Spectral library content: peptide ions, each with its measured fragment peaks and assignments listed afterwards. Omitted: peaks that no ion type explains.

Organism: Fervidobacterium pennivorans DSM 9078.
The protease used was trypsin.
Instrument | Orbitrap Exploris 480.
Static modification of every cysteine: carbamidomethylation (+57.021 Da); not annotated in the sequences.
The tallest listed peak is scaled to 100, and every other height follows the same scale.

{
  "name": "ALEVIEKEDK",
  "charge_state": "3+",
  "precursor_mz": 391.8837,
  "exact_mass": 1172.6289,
  "peakList": [[129.102, 100, "y1-H2O"], [130.086, 28, "y1-NH3"], [147.113, 36, "y1"], [157.133, 46, "a2"], [185.128, 10, "b2"], [244.130, 25, "y2-H2O"], [373.177, 7, "y3-H2O"], [386.211, 8, "parent-NH3³⁺"], [486.253, 11, "y8-H2O²⁺"], [519.276, 13, "y4"], [648.323, 13, "y5"], [761.397, 22, "y6"], [860.478, 8, "y7"]]
}
Reliability: 99%

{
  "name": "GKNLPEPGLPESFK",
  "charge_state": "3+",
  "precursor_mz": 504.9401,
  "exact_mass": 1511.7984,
  "peakList": [[120.081, 16, "Imm-F"], [129.102, 91, "y1-H2O"], [130.086, 15, "y1-NH3"], [147.113, 32, "y1"], [155.081, 31, "PG internal"], [186.123, 17, "b2"], [199.108, 15, "PE-CO internal"], [227.102, 35, "PE internal"], [255.655, 10, "b5²⁺"], [268.166, 10, "PGL internal"], [294.181, 10, "y2"], [304.158, 36, "y5²⁺"], [314.135, 12, "PES internal"], [381.213, 24, "y3"], [413.250, 24, "b4"], [437.736, 26, "y8²⁺"], [607.307, 100, "y5"], [639.346, 15, "b6"], [777.413, 25, "y7"], [793.422, 16, "b8"], [874.467, 39, "y8"]]
}
Reliability: 99%

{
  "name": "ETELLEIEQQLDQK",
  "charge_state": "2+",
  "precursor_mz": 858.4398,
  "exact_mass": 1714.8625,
  "peakList": [[129.103, 30, "y1-H2O"], [147.113, 26, "y1"], [203.103, 16, "a2"], [213.087, 53, "b2-H2O"], [215.139, 18, "EL-CO internal"], [231.096, 27, "b2"], [243.134, 56, "EL internal"], [258.145, 22, "y2-NH3"], [275.170, 33, "y2"], [342.129, 92, "b3-H2O"], [344.181, 17, "TEL internal"], [360.140, 92, "b3"], [390.198, 40, "y3"], [455.211, 42, "b4-H2O"], [473.227, 29, "b4"], [503.281, 39, "y4"], [568.296, 27, "b5-H2O"], [631.342, 21, "y5"], [697.340, 17, "b6-H2O"], [759.395, 28, "y6"], [870.437, 16, "y7-H2O"], [888.443, 73, "y7"], [1001.528, 79, "y8"], [1112.552, 16, "y9-H2O"], [1113.552, 19, "y9-NH3"], [1130.569, 100, "y9"], [1243.656, 64, "y10"], [1356.736, 25, "y11"]]
}
Reliability: 99%